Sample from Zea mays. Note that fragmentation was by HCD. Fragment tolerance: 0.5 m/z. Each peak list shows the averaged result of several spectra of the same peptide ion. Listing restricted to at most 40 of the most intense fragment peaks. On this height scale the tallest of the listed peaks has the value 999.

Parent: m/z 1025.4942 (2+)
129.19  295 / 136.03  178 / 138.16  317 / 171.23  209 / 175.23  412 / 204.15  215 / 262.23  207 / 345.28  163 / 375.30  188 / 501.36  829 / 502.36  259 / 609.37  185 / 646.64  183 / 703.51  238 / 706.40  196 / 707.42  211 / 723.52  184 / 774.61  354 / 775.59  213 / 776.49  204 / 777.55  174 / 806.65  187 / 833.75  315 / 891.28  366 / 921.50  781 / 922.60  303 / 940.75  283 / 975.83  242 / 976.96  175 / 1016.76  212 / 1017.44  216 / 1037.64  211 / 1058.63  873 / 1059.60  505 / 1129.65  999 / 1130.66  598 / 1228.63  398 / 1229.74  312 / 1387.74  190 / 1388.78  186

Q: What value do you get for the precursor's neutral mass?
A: By the relation M = (m/z − 1.00728) × 2, M is 2048.974 Da.

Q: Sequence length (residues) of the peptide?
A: It contains 19 residues.

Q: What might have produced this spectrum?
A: VAVDNC[Carbamidomethyl]YVAHFASDGVAVR, probability 0.99

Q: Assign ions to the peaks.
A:
175.23 → y1
345.28 → y3
501.36 → y5
703.51 → y7
774.61 → y8
1058.63 → y10
1129.65 → y11
1228.63 → y12
833.75 → y15^2+
891.28 → y16^2+
940.75 → y17^2+
171.23 → b2
921.50 → b8 or y9
1016.76 → precursor-18^2+
136.03 → immonium Y
502.36 → y5 isotope
775.59 → y8 isotope
1059.60 → y10 isotope
1130.66 → y11 isotope
1229.74 → y12 isotope

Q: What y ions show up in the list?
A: y1, y3, y5, y7, y8, y10, y11, y12, y15, y16 and y17.